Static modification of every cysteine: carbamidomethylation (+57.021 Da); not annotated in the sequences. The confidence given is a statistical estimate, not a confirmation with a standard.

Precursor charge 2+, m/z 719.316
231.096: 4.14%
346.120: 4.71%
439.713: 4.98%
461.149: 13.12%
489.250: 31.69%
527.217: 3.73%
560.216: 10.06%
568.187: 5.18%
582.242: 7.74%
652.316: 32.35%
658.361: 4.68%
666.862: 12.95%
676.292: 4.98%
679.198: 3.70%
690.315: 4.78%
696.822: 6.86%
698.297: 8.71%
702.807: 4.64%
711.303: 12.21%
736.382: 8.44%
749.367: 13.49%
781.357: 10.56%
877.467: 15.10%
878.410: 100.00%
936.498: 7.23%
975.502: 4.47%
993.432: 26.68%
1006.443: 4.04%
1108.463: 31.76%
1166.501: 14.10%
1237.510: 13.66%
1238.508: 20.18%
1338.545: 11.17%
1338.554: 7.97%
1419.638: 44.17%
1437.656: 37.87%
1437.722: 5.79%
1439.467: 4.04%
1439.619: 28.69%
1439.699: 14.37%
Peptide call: VTEDDPQYWER
Posterior probability: 99%
Formula: C63H88N16O23
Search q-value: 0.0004
Assigned peaks: 346.120 is int TED | 439.713 is y6^2+ | 461.149 is int TEDD | 560.216 is b5 | 781.357 is y5 | 878.410 is y6 | 993.432 is y7 | 1108.463 is y8 | 1237.510 is y9 | 1238.508 is y9 isotope | 1338.554 is y10

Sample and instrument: The digestion used trypsin. The measurements were made on timsTOF Pro.